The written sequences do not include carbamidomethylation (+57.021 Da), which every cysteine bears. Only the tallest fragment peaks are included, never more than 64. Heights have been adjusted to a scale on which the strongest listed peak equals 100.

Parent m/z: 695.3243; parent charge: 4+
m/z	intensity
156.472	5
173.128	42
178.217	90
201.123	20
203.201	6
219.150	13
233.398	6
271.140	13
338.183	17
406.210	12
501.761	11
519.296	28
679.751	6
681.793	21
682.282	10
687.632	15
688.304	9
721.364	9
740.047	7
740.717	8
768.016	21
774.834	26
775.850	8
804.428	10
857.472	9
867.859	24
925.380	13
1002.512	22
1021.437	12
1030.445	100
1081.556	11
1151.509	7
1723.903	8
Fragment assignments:
* 173.128 = a2
* 201.123 = b2
* 406.210 = int. YK(gg)
* 519.296 = int. IYK(gg)
* 681.793 = y11^2+
* 768.016 = y18^3+
* 774.834 = y12^2+
* 867.859 = y14^2+
* 925.380 = y15^2+
* 1021.437 = y17-18^2+
* 1030.445 = y17^2+
* 1151.509 = y18^2+
Interpretation: SLIYK(gg)PLDGEWGTNPRDEECER (highly likely)
Monoisotopic mass: 2777.2715 Da
Error: -1.2 ppm
Share of listed intensity explained: 53%
Backbone bonds with an ion: 7 of 21
Protein: PH-interacting protein (PHIP, Q8WWQ0)
Location: 1146-1167

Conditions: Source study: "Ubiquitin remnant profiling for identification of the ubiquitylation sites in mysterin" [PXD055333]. Biological source: Homo sapiens. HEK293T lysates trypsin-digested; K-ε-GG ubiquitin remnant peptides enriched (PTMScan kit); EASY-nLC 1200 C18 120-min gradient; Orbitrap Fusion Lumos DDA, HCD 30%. Sample conditions: strain: HEK293T; material: cells; genotype: mysterin RING finger and ATPase mutant (H4014N/K2426A/K2775A) overexpression; extract: K-ε-GG ubiquitin remnant peptide enrichment. Proteins were cut into peptides with trypsin. Instrument: Orbitrap Fusion Lumos; fragmentation: HCD.